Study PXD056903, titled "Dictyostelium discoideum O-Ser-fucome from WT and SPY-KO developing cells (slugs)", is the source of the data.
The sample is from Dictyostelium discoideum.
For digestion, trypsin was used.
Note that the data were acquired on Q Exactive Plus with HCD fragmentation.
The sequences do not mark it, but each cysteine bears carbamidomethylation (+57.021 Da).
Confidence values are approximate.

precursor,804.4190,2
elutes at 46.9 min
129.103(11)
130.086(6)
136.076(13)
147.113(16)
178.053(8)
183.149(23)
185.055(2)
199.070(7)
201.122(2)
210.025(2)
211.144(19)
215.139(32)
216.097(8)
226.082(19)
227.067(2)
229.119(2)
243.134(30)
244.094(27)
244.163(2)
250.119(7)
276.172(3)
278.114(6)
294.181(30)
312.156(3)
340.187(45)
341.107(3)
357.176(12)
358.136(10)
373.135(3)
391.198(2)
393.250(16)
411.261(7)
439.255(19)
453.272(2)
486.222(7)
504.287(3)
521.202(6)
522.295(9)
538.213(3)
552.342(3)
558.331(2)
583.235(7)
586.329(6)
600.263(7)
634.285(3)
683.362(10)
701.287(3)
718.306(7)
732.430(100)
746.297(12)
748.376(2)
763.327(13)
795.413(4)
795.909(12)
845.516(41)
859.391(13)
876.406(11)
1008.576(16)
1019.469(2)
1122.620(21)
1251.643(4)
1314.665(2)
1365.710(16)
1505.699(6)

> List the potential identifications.
1. IENENYLPLEVFK, 99%

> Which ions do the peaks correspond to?
129.10 -> y1-18, 130.09 -> y1-17, 136.08 -> Imm-Y, 147.11 -> y1, 183.15 -> int(LP-28), 201.12 -> int(EV-28), 211.14 -> int(LP), 215.14 -> a2, 216.10 -> int(EN-28), 226.08 -> int(EN-18), 229.12 -> int(EV), 243.13 -> b2, 244.09 -> int(EN), 250.12 -> int(NY-28), 276.17 -> y2-18, 278.11 -> int(NY), 294.18 -> y2, 340.19 -> int(PLE), 357.18 -> b3, 358.14 -> int(NEN), 373.14 -> int(ENE), 391.20 -> int(NYL), 393.25 -> y3, 439.26 -> int(PLEV), 453.27 -> int(LPLE), 486.22 -> b4, 504.29 -> y4-18, 521.20 -> int(NENY), 522.30 -> y4, 583.24 -> b5-17, 600.26 -> b5, 683.36 -> y11^2+, 732.43 -> y6, 746.30 -> b6-17, 763.33 -> b6, 795.41 -> precursor-18^2+, 795.91 -> precursor-17^2+, 845.52 -> y7, 859.39 -> b7-17, 876.41 -> b7, 1008.58 -> y8, 1122.62 -> y9, 1314.67 -> b11, 1365.71 -> y11

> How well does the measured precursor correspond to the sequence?
Referenced to the computed m/z of 804.4194, the error is -0.5 ppm.

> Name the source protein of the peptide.
RCR-type E3 ubiquitin transferase (DDB_G0284853, Q54P29), residues 278 to 290.

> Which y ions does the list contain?
y1, y2, y3, y4, y6, y7, y8, y9 and y11.

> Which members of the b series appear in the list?
b2, b3, b4, b5, b6, b7 and b11.